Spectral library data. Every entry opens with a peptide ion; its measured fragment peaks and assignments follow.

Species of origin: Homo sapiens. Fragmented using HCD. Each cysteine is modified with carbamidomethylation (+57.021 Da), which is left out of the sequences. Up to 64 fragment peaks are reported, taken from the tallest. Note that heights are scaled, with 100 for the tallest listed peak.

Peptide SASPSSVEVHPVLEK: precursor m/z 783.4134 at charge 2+
(101.071,19)
(104.017,12)
(110.072,19) immonium H
(120.081,15)
(129.102,64) y1-H2O
(130.086,26) y1-NH3
(131.081,19) a2
(136.075,100)
(147.113,50) y1
(157.097,21)
(159.076,47) b2
(173.092,7)
(175.119,32)
(181.097,35)
(185.092,28)
(197.128,12)
(218.149,25)
(228.097,7) b3-H2O
(246.107,16) b3
(246.127,21)
(254.113,17) SPS-H2O internal
(258.144,21) y2-H2O
(272.124,8) SPS internal
(275.102,15)
(276.155,21) y2
(292.128,60)
(299.139,11)
(329.183,13)
(363.167,25)
(389.238,19) y3
(509.269,25)
(585.359,66) y5
(660.861,69) y12(2+)
(685.784,6)
(695.368,8) y13-H2O(2+)
(704.382,34) y13(2+)
(704.871,20)
(712.266,11)
(718.792,7)
(722.419,36) y6
(730.820,14)
(736.355,7)
(738.287,7)
(746.352,7)
(749.833,6)
(750.845,38)
(753.373,60)
(770.844,16)
(785.364,63)
(791.404,21)
(821.477,18) y7
(858.464,56)
(890.465,14)
(891.484,11)
(950.534,32) y8
(951.518,14)
(957.310,7)
(961.524,45)
(962.505,17)
(995.518,13)
(1049.582,16) y9
(1136.612,18) y10
(1223.644,16) y11
(1320.690,17)
ID confidence: 99%

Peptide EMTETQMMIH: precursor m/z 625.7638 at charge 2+
(110.071,18) immonium H
(120.081,4)
(129.102,13)
(136.075,4)
(156.076,65) y1
(167.081,34)
(169.133,23)
(171.075,10)
(185.092,45)
(188.102,35)
(198.086,5)
(203.101,12)
(213.086,11)
(215.083,5)
(216.097,100)
(217.136,56)
(230.112,5)
(231.097,23)
(233.095,43) a2
(243.079,14) b2-H2O
(245.131,53)
(246.089,16)
(249.122,11)
(261.090,17) b2
(267.133,16)
(269.160,28) y2
(318.143,9)
(326.115,14)
(332.143,8) TET internal
(344.126,32) b3-H2O
(347.137,11)
(359.173,45)
(361.153,10) TQM internal
(363.165,72)
(364.146,40)
(381.176,19)
(400.201,31) y3
(415.198,10)
(427.161,4)
(432.225,11)
(442.206,5)
(455.157,23)
(460.223,26)
(486.715,15) y8-H2O(2+)
(492.192,11) TQMM internal
(494.205,15)
(495.195,4)
(512.216,9)
(531.243,28) y4
(556.203,12)
(591.242,5)
(605.279,5)
(607.289,20)
(608.284,17)
(641.283,4)
(642.273,20) y5-NH3
(659.298,16) y5
(722.284,9)
(751.392,10)
(760.343,60) y6
(871.376,10) y7-H2O
(889.376,21)
(990.435,37) y8
(993.530,21)
ID confidence: 99%

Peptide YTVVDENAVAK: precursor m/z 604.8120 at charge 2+
(101.072,5)
(102.055,7) immonium E
(110.072,5)
(119.049,4)
(120.081,6)
(129.103,20) y1-H2O
(130.086,8) y1-NH3
(136.076,100) immonium Y
(143.118,33) AV-CO internal
(147.113,15) y1
(158.093,4) NA-CO internal
(171.113,5) AV internal
(171.149,17) VV-CO internal
(173.129,20)
(175.086,4)
(175.119,11)
(185.166,2)
(186.087,4) NA internal
(192.102,63)
(193.096,8)
(199.145,6) VV internal
(201.124,14) y2-NH3
(202.087,5)
(218.150,17) y2
(221.707,6)
(230.081,12)
(237.096,2)
(237.124,64) a2
(244.094,4) EN internal
(245.077,5) DE internal
(247.108,66) b2-H2O
(258.145,2)
(265.118,37) b2
(285.156,6) NAV internal
(286.141,2)
(301.155,2)
(306.181,4)
(315.130,5) ENA internal
(317.218,13) y3
(346.177,29) b3-H2O
(359.119,10) DEN internal
(364.188,4) b3
(388.254,9) y4
(430.156,27) DENA internal
(458.185,2) VDEN internal
(484.202,5)
(501.230,5)
(502.300,10) y5
(512.195,8)
(529.223,21)
(532.295,3)
(583.266,5)
(600.279,2)
(611.272,6)
(628.292,15)
(631.343,16) y6
(632.335,8)
(704.372,4)
(729.344,5) y7-NH3
(746.368,50) y7
(845.436,58) y8
(880.434,4)
(944.505,36) y9
(1045.547,10) y10
ID confidence: 99%

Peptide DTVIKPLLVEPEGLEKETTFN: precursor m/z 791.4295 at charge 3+
(102.056,29) immonium E
(120.081,100) immonium F
(129.103,66)
(133.061,92) y1
(136.076,7)
(143.118,8)
(144.066,11)
(183.150,17) PL-CO internal
(185.165,7)
(187.072,7) EG internal
(189.087,19) a2
(199.072,19) b2-H2O
(199.108,36) EP-CO internal
(209.093,11) EP-H2O internal
(211.145,29) PL internal
(217.082,24) b2
(221.129,19) TF-CO internal
(227.103,37) EP internal
(229.119,8) VE internal
(240.135,22) EK-H2O internal
(242.187,14) IK internal
(249.124,9) TF internal
(258.145,11) EK internal
(263.103,16) y2-NH3
(280.130,38) y2
(284.124,31) PEG internal
(298.140,68) b3-H2O
(316.151,49) b3
(324.229,31) PLL internal
(339.239,8) IKP internal
(369.214,12)
(395.157,10)
(395.302,8)
(397.209,13) PEGL internal
(423.297,15) PLLV internal
(429.235,25) b4
(452.324,25) IKPL internal
(526.252,16) PEGLE internal
(551.393,25)
(552.339,18) PLLVE internal
(565.408,8)
(623.802,7) y11-H2O(2+)
(624.296,16) y11-NH3(2+)
(632.808,83) y11(2+)
(654.341,8)
(664.477,13)
(680.435,31)
(739.364,15) y6
(765.380,10)
(767.467,13) b7
(783.389,7)
(793.521,13)
(868.407,18) y7
(880.553,36) b8
(979.622,31) b9
(985.486,12)
(1038.069,7) b19-H2O(2+)
(1038.496,19)
(1039.073,9)
(1047.578,9)
(1108.665,58) b10
(1132.554,13)
(1247.585,9) y11-NH3
(1264.608,36) y11
ID confidence: 99%